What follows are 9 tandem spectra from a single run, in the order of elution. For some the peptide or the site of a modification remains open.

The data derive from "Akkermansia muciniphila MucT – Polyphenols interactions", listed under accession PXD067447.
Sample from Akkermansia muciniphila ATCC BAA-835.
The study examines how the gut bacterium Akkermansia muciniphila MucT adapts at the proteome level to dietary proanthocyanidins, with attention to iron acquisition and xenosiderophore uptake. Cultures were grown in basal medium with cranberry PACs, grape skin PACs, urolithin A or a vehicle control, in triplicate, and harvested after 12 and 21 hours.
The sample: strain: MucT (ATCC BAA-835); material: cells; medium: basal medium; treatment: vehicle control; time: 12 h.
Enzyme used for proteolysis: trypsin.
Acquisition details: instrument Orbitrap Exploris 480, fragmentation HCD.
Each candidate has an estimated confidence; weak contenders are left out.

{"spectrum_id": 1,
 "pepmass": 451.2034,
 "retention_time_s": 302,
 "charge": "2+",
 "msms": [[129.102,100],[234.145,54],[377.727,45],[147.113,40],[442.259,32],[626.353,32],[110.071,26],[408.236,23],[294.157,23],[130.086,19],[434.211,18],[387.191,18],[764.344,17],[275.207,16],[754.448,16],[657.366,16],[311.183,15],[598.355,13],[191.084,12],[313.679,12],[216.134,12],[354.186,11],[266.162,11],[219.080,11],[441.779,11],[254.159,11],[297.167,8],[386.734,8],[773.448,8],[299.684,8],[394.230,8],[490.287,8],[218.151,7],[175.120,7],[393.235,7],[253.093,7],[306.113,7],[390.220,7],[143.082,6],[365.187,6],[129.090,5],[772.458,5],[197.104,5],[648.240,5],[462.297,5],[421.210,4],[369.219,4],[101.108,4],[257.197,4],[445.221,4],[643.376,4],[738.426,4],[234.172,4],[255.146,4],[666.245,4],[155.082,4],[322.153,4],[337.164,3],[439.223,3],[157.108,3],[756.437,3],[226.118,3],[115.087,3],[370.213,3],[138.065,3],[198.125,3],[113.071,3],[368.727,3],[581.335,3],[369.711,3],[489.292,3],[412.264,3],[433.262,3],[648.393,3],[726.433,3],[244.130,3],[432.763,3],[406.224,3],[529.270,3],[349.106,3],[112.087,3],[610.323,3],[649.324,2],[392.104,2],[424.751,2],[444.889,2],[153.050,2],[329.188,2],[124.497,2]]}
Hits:
1. HDENSTAK | more likely than not
Observed mass: 900.392 Da
Fragment matches:
- y1-H2O, 129.102
- y1, 147.113
- imm H, 110.071
- y1-NH3, 130.086
- y7, 764.344
- y2, 218.151
- b2, 253.093
- imm K, 101.108
- b6-H2O, 666.245
- y4, 406.224
- y6, 649.324

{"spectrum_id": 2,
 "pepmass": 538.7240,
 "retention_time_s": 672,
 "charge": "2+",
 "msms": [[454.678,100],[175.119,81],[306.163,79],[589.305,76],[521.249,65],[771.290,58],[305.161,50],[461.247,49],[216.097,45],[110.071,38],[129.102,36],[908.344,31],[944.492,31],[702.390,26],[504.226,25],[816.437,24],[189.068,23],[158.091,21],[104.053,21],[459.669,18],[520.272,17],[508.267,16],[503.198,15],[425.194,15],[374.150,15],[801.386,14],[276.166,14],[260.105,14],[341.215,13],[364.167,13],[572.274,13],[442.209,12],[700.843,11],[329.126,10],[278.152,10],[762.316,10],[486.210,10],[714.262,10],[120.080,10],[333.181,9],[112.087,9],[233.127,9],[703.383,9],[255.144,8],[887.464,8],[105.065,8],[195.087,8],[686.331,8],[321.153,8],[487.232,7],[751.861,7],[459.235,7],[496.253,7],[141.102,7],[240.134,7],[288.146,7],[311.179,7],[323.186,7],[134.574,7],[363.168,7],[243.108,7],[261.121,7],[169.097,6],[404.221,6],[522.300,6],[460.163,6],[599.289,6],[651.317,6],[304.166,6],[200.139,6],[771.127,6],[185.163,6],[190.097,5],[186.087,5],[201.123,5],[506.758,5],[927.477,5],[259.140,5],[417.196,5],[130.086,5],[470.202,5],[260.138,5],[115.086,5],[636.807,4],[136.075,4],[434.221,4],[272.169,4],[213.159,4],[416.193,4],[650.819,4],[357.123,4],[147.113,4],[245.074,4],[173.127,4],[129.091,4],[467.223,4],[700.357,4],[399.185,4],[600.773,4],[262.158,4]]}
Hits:
1. APHGC[+71.0371]DFCR | more likely than not
Observed mass: 1075.433 Da
Fragment matches:
- y7++, 454.678
- y1, 175.119
- y6, 771.290
- imm H, 110.071
- y7, 908.344
- y1-NH3, 158.091
- y8++, 503.198
- y3, 425.194
- b5-H2O++, 260.105
- y5, 714.262
- imm F, 120.080
- imm R-NH3, 112.087
- a2, 141.102
- b3-H2O, 288.146
- b2, 169.097

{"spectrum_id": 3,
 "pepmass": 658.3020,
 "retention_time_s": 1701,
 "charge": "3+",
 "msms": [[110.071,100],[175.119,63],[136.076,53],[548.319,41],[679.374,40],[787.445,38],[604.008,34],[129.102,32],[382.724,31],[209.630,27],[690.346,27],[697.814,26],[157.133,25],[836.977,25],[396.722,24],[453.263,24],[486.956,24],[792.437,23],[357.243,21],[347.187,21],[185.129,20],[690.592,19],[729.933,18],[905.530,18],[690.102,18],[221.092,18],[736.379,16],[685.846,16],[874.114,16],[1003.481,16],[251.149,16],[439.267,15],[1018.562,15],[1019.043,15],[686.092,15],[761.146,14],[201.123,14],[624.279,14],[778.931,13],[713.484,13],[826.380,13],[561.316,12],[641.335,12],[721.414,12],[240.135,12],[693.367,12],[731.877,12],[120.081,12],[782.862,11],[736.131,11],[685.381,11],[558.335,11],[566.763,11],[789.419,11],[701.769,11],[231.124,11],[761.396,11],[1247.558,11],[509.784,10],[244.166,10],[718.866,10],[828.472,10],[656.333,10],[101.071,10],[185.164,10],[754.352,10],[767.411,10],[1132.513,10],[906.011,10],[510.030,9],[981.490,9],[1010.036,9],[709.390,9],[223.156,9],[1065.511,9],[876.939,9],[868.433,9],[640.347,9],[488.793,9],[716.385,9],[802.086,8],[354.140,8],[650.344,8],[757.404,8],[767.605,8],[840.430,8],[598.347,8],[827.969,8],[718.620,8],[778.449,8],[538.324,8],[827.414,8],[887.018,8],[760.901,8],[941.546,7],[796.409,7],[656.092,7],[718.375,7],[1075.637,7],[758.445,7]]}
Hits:
1. YGTSGLFDEGSC[+71.0371]HPYLR | more likely than not
Observed mass: 1971.884 Da
Fragment matches:
- imm H, 110.071
- y1, 175.119
- imm Y, 136.076
- y4, 548.319
- y11++, 697.814
- b2, 221.092
- y8, 1003.481
- y10++, 624.279
- y14++, 826.380
- imm F, 120.081
- y13++, 782.862
- y5, 685.381
- y9++, 566.763
- y10, 1247.558
- y12++, 754.352
- y9, 1132.513

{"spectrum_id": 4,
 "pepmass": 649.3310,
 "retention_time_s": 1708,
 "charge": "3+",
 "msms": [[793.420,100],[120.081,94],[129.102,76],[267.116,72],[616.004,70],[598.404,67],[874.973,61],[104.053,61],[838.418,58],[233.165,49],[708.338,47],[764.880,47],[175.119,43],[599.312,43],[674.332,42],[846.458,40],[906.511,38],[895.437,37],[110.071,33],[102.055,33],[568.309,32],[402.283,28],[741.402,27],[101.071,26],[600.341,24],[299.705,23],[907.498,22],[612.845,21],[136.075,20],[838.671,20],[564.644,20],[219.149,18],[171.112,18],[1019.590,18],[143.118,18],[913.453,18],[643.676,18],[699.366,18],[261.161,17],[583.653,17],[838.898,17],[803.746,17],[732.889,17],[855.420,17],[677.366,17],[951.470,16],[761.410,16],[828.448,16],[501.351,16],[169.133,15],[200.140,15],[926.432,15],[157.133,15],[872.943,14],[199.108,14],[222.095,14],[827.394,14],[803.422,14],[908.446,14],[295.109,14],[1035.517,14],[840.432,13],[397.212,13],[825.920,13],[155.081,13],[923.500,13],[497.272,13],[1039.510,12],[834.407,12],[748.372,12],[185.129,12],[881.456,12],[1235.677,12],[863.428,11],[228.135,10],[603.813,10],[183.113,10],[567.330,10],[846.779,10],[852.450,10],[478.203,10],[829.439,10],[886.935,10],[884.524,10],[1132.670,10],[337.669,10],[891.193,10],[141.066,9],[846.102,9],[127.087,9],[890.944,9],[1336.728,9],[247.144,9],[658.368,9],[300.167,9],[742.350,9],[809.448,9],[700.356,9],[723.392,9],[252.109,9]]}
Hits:
1. MYEGQTCLIIPEKTYR at M+1 | highly likely
Mods: none
Bond coverage: 11 of 15
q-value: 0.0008
Observed mass: 1944.971 Da (M+1 peak)
Fragment matches:
- y6, 793.420
- a2, 267.116
- imm M, 104.053
- y1, 175.119
- y7, 906.511
- imm E, 102.055
- imm Q, 101.071
- imm Y, 136.075
- y8, 1019.590
- y12++, 732.889
- y13++, 761.410
- b2, 295.109
- y6++, 397.212
- y14++, 825.920
- y10, 1235.677
- y4, 567.330
- y9, 1132.670
- y11, 1336.728

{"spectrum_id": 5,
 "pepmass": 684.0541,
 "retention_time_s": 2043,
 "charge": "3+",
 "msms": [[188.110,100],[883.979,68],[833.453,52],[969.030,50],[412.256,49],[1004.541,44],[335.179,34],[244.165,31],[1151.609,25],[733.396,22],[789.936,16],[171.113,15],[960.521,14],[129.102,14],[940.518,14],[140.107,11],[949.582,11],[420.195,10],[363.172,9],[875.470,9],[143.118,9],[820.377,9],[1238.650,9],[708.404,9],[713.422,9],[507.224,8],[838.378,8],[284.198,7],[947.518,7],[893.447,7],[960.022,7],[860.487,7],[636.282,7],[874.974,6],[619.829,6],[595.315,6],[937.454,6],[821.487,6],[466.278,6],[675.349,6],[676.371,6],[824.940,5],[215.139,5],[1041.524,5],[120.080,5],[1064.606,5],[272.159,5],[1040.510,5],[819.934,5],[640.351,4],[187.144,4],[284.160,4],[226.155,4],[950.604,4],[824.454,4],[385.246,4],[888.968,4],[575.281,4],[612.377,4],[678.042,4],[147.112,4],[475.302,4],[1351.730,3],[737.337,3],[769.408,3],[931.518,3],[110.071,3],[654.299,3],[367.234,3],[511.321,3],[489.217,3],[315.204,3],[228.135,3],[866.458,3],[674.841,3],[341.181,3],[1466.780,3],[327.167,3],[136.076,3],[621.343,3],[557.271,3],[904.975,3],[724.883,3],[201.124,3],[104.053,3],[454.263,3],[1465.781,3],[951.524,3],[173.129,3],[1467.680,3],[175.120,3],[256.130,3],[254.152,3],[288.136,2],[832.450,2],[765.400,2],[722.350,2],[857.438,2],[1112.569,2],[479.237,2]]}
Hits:
1. LGLTSLNLC[+71.0371]DKLLERYK | highly likely
Mods: propionamide on C9
Bond coverage: 15 of 16
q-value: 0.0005
Observed mass: 2049.140 Da
Fragment matches:
- y14++, 883.979
- y13++, 833.453
- y16++, 969.030
- y11++, 733.396
- y12++, 789.936
- b2, 171.113
- y16-NH3++, 960.521
- y1-H2O, 129.102
- y15++, 940.518
- y7, 949.582
- y14-NH3++, 875.470
- a2, 143.118
- y9, 1238.650
- y5, 708.404
- b3, 284.198
- y16-H2O++, 960.022
- y14-H2O++, 874.974
- y9++, 619.829
- y4, 595.315
- y6, 821.487
- y3, 466.278
- y10++, 676.371
- y13-NH3++, 824.940
- int. LT, 215.139
- y8, 1064.606
- int. GLT, 272.159
- int. LT-CO, 187.144
- y13-H2O++, 824.454
- b4, 385.246
- precursor-H2O+++, 678.042
- y1, 147.112
- y7++, 475.302
- y10, 1351.730
- y15-H2O++, 931.518
- b4-H2O, 367.234
- int. LN, 228.135
- y11 isotope, 1466.780
- imm Y, 136.076
- y11-NH3++, 724.883
- int. SL, 201.124
- b5-H2O, 454.263
- y11, 1465.781
- int. SL-CO, 173.129
- int. GLT-H2O, 254.152
- int. LC[+71.0371], 288.136

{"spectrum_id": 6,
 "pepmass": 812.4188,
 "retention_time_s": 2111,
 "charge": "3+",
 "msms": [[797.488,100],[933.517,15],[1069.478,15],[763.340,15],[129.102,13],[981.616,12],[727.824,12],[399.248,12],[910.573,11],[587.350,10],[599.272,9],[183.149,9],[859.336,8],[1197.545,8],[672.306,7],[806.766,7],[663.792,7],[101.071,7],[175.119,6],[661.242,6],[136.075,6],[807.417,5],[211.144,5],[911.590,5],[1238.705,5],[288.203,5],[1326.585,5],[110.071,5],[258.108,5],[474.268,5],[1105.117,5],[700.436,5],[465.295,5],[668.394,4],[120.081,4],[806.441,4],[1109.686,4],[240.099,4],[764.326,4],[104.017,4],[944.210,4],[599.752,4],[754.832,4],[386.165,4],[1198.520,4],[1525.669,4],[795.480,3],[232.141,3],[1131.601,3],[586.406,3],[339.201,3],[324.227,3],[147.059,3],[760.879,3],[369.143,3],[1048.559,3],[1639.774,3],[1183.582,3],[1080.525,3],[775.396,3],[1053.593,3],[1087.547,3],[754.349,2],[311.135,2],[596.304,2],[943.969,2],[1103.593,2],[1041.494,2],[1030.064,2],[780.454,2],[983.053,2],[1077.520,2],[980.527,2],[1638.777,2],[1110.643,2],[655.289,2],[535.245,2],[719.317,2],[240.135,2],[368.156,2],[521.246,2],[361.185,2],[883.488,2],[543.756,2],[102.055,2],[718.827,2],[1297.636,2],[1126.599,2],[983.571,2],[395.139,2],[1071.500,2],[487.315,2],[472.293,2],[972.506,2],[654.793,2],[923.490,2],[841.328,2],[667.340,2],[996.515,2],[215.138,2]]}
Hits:
1. C[+71.0371]GYEHPTPIQEQAIPIILEGR | about even
2. C[+71.0371]GYEHPTPIQEQAIPLILEGR | less likely
The sequence fits with Ile and with Leu.
Observed mass: 2434.235 Da
Fragment matches under the best match:
- y7, 797.488
- b9, 1069.478
- b13++, 763.340
- y9, 981.616
- b12++, 727.824
- y7++, 399.248
- y8, 910.573
- y5, 587.350
- b10++, 599.272
- int. PI-CO, 183.149
- b7, 859.336
- b10, 1197.545
- b11++, 663.792
- imm Q, 101.071
- y1, 175.119
- b5, 661.242
- imm Y, 136.075
- int. PI, 211.144
- y11, 1238.705
- b11, 1326.585
- imm H, 110.071
- int. QE, 258.108
- y4, 474.268
- y6, 700.436
- int. QE-H2O, 240.099
- b13-NH3++, 754.832
- int. QEQ, 386.165
- b13, 1525.669
- y2, 232.141
- int. PIQ, 339.201
- int. IPI, 324.227
- a1, 147.059
- b14 isotope, 1639.774
- int. PIQEQ, 596.304
- y7-NH3, 780.454
- b14, 1638.777
- b11-NH3++, 655.289
- b9++, 535.245
- b12-NH3++, 719.317
- int. QEQ-H2O, 368.156
- y3, 361.185
- imm E, 102.055
- b12-H2O++, 718.827
- b3, 395.139
- b11-H2O++, 654.793
- b7-H2O, 841.328
- int. PIQEQA, 667.340

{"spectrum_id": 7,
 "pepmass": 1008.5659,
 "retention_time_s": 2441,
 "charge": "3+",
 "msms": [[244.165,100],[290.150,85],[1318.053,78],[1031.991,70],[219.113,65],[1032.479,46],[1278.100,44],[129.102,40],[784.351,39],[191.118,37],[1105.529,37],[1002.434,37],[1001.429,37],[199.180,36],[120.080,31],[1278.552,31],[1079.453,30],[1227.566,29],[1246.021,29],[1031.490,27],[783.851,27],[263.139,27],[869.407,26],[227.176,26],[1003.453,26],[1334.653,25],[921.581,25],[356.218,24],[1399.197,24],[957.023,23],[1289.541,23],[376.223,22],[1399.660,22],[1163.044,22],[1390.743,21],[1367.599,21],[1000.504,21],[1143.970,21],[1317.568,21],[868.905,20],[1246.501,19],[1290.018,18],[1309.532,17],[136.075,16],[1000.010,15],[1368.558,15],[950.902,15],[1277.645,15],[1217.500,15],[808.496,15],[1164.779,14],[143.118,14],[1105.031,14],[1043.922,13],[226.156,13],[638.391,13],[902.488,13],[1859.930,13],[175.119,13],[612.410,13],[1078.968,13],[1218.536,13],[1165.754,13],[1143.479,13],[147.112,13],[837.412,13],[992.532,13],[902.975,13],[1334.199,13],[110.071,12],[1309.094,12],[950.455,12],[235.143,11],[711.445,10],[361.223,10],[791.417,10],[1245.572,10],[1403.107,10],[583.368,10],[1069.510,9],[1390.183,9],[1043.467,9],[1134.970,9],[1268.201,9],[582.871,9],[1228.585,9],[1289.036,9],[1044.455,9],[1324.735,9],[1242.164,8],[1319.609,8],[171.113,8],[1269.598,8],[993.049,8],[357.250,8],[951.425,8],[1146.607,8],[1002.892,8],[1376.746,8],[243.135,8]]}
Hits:
1. VYLLMQQNRVN[+0.9840]ELEQPLKEGVALLPK | about even
2. VYLLMQQNRVNELEQ[+0.9840]PLKEGVALLPK | less likely
The doubt is over which residue is modified.
Observed mass: 3022.676 Da
Fragment matches under the best match:
- y2, 244.165
- y1-H2O, 129.102
- b2, 263.139
- b3, 376.223
- b24++, 1390.743
- imm Y, 136.075
- y8-H2O, 808.496
- y2-H2O, 226.156
- y12-NH3++, 638.391
- b15, 1859.930
- y1, 147.112
- b23++, 1334.199
- a2, 235.143
- y11++ isotope, 583.368
- y11++, 582.871
- y23++, 1324.735
- b21++, 1242.164
- y3, 357.250
- b9, 1146.607
- precursor-NH3+++, 1002.892

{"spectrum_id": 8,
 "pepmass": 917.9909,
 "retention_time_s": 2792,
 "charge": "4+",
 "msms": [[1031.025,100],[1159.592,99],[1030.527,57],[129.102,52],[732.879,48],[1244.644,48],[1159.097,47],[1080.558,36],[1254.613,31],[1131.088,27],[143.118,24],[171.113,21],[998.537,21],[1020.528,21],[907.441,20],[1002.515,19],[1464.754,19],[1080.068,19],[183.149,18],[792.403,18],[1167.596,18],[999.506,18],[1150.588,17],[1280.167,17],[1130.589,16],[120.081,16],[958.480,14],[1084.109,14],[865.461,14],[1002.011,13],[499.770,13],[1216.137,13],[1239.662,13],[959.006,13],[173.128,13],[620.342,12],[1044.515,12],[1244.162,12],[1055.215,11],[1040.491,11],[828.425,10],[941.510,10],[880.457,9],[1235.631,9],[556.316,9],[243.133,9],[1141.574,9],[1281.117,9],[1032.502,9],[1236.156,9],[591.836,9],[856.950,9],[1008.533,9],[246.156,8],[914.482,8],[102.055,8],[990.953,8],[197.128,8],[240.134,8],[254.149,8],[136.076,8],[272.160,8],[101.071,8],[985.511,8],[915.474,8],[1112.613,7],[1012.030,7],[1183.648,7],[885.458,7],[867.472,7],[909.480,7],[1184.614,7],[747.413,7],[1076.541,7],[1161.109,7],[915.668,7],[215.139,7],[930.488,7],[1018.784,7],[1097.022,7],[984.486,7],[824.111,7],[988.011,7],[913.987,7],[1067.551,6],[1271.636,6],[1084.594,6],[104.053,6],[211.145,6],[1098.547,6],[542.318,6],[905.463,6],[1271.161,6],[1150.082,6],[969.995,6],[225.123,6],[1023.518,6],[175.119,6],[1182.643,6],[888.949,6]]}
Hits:
1. MTEKPIQLGLAGLGTVGSGVYETLC[+71.0371]RNHALLEAR | less likely
Observed mass: 3667.934 Da
Fragment matches:
- y18++ isotope, 1031.025
- y21++ isotope, 1159.592
- y18++, 1030.527
- y21++, 1159.097
- y20++ isotope, 1131.088
- b9, 998.537
- y17++ isotope, 1002.515
- y19++, 1080.068
- y21-NH3++, 1150.588
- y20++, 1130.589
- y16++, 958.480
- y17++, 1002.011
- b9++, 499.770
- b12, 1239.662
- b12++, 620.342
- y23++, 1244.162
- b7, 828.425
- b8, 941.510
- y14++, 880.457
- y10-H2O, 1235.631
- b10++, 556.316
- b11++, 591.836
- y2, 246.156
- imm E, 102.055
- int. LGT-H2O, 254.149
- imm Y, 136.076
- int. LGT, 272.160
- imm Q, 101.071
- b11 isotope, 1183.648
- b15-NH3++, 747.413
- imm M, 104.053
- y24-NH3++, 1271.161
- y21-H2O++, 1150.082
- b29+++, 1023.518
- y1, 175.119
- b11, 1182.643

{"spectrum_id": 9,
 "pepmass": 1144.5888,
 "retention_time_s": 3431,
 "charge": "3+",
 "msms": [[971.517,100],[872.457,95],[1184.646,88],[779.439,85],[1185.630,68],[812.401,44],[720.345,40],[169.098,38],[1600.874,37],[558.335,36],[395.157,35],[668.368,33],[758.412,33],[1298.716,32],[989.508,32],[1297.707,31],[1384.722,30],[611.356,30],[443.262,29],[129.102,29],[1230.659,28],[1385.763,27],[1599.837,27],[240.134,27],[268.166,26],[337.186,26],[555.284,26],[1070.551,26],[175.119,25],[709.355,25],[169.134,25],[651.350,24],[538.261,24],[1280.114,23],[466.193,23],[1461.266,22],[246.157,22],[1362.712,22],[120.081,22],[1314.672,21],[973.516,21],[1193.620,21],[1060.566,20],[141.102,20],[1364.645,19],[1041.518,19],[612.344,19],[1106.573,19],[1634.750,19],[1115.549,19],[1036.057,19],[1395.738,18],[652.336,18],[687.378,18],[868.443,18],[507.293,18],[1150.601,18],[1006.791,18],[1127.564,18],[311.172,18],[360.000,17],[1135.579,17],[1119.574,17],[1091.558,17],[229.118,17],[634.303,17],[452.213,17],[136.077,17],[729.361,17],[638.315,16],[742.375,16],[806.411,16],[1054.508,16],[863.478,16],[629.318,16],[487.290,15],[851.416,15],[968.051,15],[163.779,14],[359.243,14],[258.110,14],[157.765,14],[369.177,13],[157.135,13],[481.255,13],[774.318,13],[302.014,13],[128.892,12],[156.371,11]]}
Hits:
1. GIANAQIAECVGTVQEM[+15.9949]VNTSINVVNAEAQLAR at M+2 | highly likely
Mods: oxidation on M17
Bond coverage: 17 of 32
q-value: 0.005
Observed mass: 3430.745 Da (M+2 peak)
Fragment matches:
- y9, 971.517
- y8, 872.457
- y11, 1184.646
- y5, 558.335
- b7, 668.368
- y7, 758.412
- y12 isotope, 1298.716
- y12, 1297.707
- y15, 1599.837
- b6, 555.284
- b11, 1070.551
- y1, 175.119
- b7-NH3, 651.350
- b6-NH3, 538.261
- y2, 246.157
- y6, 687.378
- b9, 868.443
- b12, 1127.564
- y4, 487.290
- b9-NH3, 851.416
- y3, 359.243